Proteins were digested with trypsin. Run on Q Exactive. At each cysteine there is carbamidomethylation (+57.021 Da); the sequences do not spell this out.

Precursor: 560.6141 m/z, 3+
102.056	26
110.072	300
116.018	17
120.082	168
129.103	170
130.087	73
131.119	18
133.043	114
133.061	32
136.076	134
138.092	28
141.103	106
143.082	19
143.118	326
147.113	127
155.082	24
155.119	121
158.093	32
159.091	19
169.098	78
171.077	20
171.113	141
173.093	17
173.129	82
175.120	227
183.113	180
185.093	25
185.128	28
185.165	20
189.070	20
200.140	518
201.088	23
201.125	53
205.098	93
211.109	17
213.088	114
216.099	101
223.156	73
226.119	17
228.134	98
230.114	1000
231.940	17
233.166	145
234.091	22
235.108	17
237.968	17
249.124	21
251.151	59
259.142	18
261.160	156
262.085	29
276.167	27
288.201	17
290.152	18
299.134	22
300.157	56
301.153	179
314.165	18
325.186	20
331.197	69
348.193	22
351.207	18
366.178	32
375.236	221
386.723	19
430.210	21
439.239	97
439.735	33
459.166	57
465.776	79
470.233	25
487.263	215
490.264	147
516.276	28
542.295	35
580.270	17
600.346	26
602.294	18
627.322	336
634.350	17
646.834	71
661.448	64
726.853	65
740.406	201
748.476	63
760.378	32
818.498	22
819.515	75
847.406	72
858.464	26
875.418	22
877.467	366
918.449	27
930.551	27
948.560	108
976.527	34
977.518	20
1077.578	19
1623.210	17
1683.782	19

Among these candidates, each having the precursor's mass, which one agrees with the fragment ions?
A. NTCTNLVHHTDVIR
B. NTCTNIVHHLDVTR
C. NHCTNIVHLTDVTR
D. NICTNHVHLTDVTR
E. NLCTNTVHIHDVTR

E

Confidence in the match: confident, 99%
Annotation: 110.072 is H immonium; 133.043 is C(cam) immonium; 158.093 is y1-NH3; 175.120 is y1; 200.140 is a2; 211.109 is b2-NH3; 228.134 is b2; 259.142 is y2-NH3; 276.167 is y2; 314.165 is y5^2; 366.178 is internal-IHD; 375.236 is y3; 439.239 is y7^2; 490.264 is y4; 627.322 is y5; 646.834 is y11^2; 726.853 is y12^2; 740.406 is y6; 877.467 is y7; 976.527 is y8; 1077.578 is y9